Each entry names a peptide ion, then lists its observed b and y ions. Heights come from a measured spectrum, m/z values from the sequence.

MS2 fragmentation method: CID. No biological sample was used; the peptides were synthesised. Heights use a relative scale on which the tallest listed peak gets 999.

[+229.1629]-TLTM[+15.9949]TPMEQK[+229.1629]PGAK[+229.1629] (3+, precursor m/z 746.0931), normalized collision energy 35
• 301.1972 → 30 = y4++
• 331.2179 → 110 = b1
• 376.2757 → 110 = y1
• 444.3019 → 120 = b2
• 447.3128 → 30 = y2
• 479.8261 → 120 = y5++
• 504.3343 → 50 = y3
• 543.8554 → 320 = y6++
• 545.3496 → 190 = b3
• 601.3871 → 999 = y4
• 608.3767 → 90 = y7++
• 673.8970 → 70 = y8++
• 692.3850 → 40 = b4
• 722.4233 → 40 = y9++
• 772.9471 → 140 = y10++
• 818.4462 → 679 = b10++
• 846.4648 → 90 = y11++
• 866.9725 → 40 = b11++
• 896.9887 → 200 = y12++
• 931.0018 → 70 = b13++
• 953.5308 → 130 = y13++
• 958.6450 → 60 = y5
• 1021.5259 → 20 = b7
• 1086.7035 → 50 = y6
• 1150.5686 → 50 = b8
• 1215.7461 → 20 = y7
• 1278.6271 → 20 = b9

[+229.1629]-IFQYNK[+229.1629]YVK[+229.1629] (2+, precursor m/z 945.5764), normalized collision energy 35
• 343.2543 → 300 = b1
• 376.2757 → 549 = y1
• 475.3441 → 270 = y2
• 490.3227 → 280 = b2
• 498.3363 → 30 = y4++
• 555.3578 → 70 = y5++
• 618.3813 → 500 = b3
• 626.8763 → 210 = b6++
• 636.8895 → 190 = y6++
• 638.4075 → 320 = y3
• 700.9188 → 240 = y7++
• 708.4080 → 579 = b7++
• 757.9422 → 589 = b8++
• 774.4529 → 999 = y8++
• 781.4446 → 240 = b4
• 895.4875 → 240 = b5
• 995.6653 → 300 = y4
• 1109.7083 → 539 = y5
• 1252.7454 → 330 = b6
• 1272.7716 → 569 = y6
• 1400.8302 → 330 = y7
• 1415.8087 → 450 = b7
• 1514.8772 → 579 = b8
• 1547.8987 → 689 = y8

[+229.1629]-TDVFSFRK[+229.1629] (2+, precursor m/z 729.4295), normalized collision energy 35
• 331.2179 → 70 = b1
• 376.2757 → 290 = y1
• 383.7423 → 10 = y4++
• 446.2448 → 599 = b2
• 457.2765 → 30 = y5++
• 506.8107 → 999 = y6++
• 532.3768 → 30 = y2
• 541.7952 → 110 = b7++
• 545.3132 → 130 = b3
• 564.3242 → 80 = y7++
• 679.4453 → 70 = y3
• 692.3817 → 100 = b4
• 766.4773 → 100 = y4
• 779.4137 → 60 = b5
• 913.5457 → 180 = y5
• 926.4821 → 40 = b6
• 1012.6141 → 500 = y6
• 1082.5833 → 200 = b7
• 1127.6411 → 90 = y7

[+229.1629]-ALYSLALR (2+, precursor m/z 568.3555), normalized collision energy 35
• 175.1190 → 210 = y1
• 288.2030 → 30 = y2
• 301.2073 → 310 = b1
• 359.2401 → 40 = y3
• 414.2914 → 260 = b2
• 472.3242 → 50 = y4
• 577.3547 → 130 = b3
• 664.3867 → 260 = b4
• 722.4196 → 330 = y6
• 777.4708 → 420 = b5
• 835.5036 → 450 = y7
• 848.5079 → 999 = b6
• 961.5920 → 440 = b7

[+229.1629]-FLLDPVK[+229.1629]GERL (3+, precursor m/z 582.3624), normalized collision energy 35
• 514.3267 → 999 = y7++
• 718.4337 → 410 = b4
• 729.4421 → 10 = b9++

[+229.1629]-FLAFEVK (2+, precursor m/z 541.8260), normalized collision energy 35
• 246.1812 → 260 = y2
• 375.2238 → 10 = y3
• 377.2386 → 40 = b1
• 490.3227 → 50 = b2
• 522.2922 → 20 = y4
• 561.3598 → 160 = b3
• 593.3293 → 10 = y5
• 706.4134 → 20 = y6
• 708.4282 → 160 = b4
• 837.4708 → 999 = b5
• 936.5392 → 280 = b6